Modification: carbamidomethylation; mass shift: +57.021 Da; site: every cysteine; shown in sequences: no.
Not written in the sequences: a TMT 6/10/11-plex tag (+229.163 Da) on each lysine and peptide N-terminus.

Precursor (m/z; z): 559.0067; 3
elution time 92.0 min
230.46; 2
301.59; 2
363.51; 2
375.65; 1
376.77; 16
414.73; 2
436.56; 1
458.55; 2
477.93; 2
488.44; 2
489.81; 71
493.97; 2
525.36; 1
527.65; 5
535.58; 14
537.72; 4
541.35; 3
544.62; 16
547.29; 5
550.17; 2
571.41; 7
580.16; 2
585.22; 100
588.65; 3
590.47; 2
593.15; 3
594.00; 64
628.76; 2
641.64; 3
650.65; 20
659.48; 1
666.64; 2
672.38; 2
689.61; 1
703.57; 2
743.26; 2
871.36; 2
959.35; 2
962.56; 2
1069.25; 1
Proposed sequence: EVITAQDTVIK
Probability correct: 99%
Alternative assignments: -
Mods: only the fixed ones; Monoisotopic mass: 1673.9969 Da; Precursor mass error: +0.8 ppm; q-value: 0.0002; Residues whose order the peaks leave open: E1-I3, T4-T8
Peaks accounted for:
230.46; 2 (unassigned)
301.59; 2 (unassigned)
363.51; 2 (unassigned)
375.65; 1 (unassigned)
376.77; 16 (y1)
414.73; 2 (unassigned)
436.56; 1 (unassigned)
458.55; 2 (unassigned)
477.93; 2 (unassigned)
488.44; 2 (unassigned)
489.81; 71 (y2)
493.97; 2 (unassigned)
525.36; 1 (unassigned)
527.65; 5 (unassigned)
535.58; 14 (b8-18^2+)
537.72; 4 (unassigned)
541.35; 3 (unassigned)
544.62; 16 (b8^2+)
547.29; 5 (unassigned)
550.17; 2 (unassigned)
571.41; 7 (b3)
580.16; 2 (unassigned)
585.22; 100 (b9-18^2+)
588.65; 3 (y3)
590.47; 2 (unassigned)
593.15; 3 (unassigned)
594.00; 64 (b9^2+)
628.76; 2 (unassigned)
641.64; 3 (b10-18^2+)
650.65; 20 (b10^2+)
659.48; 1 (unassigned)
666.64; 2 (unassigned)
672.38; 2 (unassigned)
689.61; 1 (unassigned)
703.57; 2 (unassigned)
743.26; 2 (unassigned)
871.36; 2 (unassigned)
959.35; 2 (unassigned)
962.56; 2 (unassigned)
1069.25; 1 (unassigned)

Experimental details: Organism of origin: Homo sapiens. The sample: run type: fraction series; material: hiPSC-derived pancreatic endocrine cells and adult pancreatic islets (mixed in TMT pool); extract: basic pH reversed-phase peptide fraction. Peptides were generated by digestion with trypsin. The mass spectrometer used was Orbitrap Fusion, with CID as the fragmentation method. Fragment m/z values are accurate only to about 0.5.